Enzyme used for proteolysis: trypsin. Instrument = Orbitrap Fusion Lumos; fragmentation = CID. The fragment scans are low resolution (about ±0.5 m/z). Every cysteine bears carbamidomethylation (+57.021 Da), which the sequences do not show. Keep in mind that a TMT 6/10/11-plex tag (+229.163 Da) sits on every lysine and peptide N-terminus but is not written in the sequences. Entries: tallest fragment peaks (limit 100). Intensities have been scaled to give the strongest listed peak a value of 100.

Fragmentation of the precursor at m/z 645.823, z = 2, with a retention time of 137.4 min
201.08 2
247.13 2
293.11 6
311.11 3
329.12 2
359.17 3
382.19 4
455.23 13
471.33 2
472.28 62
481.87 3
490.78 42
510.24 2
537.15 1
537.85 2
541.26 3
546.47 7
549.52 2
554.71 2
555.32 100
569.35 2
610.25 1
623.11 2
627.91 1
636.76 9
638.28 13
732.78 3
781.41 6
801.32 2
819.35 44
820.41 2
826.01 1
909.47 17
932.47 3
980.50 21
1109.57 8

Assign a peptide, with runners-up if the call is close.
ELPPDQAEY - confident

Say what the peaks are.
  293.11 y2-H2O
  311.11 y2
  359.17 b1
  382.19 y3
  455.23 b2-NH3
  472.28 b2
  541.26 a3
  569.35 b3
  636.76 prec-H2O++
  781.41 b5
  801.32 y7-H2O
  819.35 y7
  820.41 y7 iso1
  909.47 b6
  932.47 y8
  980.50 b7
  1109.57 b8

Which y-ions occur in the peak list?
y2, y3, y7 and y8.

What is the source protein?
Alpha-actinin-1 (Actn1, Q9Z1P2), residues 851 to 859 (other genes whose proteins hold it: 4).

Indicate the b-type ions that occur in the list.
b1, b2, b3, b5, b6, b7 and b8.

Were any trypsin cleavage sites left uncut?
Count: 0.